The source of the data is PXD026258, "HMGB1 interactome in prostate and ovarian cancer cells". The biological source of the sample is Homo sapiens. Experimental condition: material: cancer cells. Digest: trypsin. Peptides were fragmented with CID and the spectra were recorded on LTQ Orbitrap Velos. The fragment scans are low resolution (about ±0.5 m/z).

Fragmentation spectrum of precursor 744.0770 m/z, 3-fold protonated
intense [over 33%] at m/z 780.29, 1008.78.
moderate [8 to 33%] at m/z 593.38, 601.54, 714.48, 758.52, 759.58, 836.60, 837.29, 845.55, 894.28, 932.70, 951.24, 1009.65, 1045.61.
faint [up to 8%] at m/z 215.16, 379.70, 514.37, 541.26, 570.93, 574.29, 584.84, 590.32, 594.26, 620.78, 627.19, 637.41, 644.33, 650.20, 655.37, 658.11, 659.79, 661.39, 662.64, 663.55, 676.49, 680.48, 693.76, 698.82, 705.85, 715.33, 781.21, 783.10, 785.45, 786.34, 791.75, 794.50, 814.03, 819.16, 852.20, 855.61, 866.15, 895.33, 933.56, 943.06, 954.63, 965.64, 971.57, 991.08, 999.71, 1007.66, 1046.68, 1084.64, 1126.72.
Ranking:
* TLKTESPNASRGSSLPRTLSK - 90%
Modified residues: none | Monoisotopic mass: 2229.2077 Da | Intensity explained: 33% | Bonds covered: 6 of 20 | Protein: Bridge-like lipid transfer protein family member 1 (BLTP1, Q2LD37) | Position in protein: 3889-3909 | Precursor neutral mass: 2229.209 Da | Order not fixed by the main ion series: T1-L2, K3-T4, E5-N8, A9-S10, G12-P16, R17-K21
Fragment annotation:
y10	1045.61
y11^2	601.54
y13^2	680.48
y17^2	894.28
y19^2	1008.78
b2	215.16
b11^2	593.38
b16^2	814.03
y9-NH3	971.57